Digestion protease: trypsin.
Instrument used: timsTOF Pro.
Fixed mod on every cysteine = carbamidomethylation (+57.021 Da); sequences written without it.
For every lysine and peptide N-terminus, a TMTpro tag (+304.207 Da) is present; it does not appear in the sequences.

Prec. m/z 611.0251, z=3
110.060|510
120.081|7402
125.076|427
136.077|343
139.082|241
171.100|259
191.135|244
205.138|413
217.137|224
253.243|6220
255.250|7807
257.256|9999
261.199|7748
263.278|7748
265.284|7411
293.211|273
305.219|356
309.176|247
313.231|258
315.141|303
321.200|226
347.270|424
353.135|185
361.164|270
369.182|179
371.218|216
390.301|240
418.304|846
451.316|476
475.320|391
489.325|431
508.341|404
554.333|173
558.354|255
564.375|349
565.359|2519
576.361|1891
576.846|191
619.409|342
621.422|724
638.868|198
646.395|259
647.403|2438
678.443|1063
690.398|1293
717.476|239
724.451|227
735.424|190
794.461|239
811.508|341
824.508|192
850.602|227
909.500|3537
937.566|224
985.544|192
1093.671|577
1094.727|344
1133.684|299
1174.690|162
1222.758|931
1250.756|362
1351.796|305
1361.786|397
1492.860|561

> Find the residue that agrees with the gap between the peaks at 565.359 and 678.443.
The observed gap, 113.084, agrees with the residue mass of leucine or isoleucine (L/I), 113.084.

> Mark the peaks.
* 451.316 = y1
* 508.341 = y2
* 565.359 = y3
* 678.443 = y4
* 418.304 = b1
* 475.320 = b2
* 576.361 = b3
* 647.403 = b4
* 794.461 = b5
* 909.500 = b6
* 558.354 = b3-H2O
* 390.301 = a1
* 619.409 = a4
* 120.081 = immonium F

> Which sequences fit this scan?
LGTAFDPFLGGK [0.99]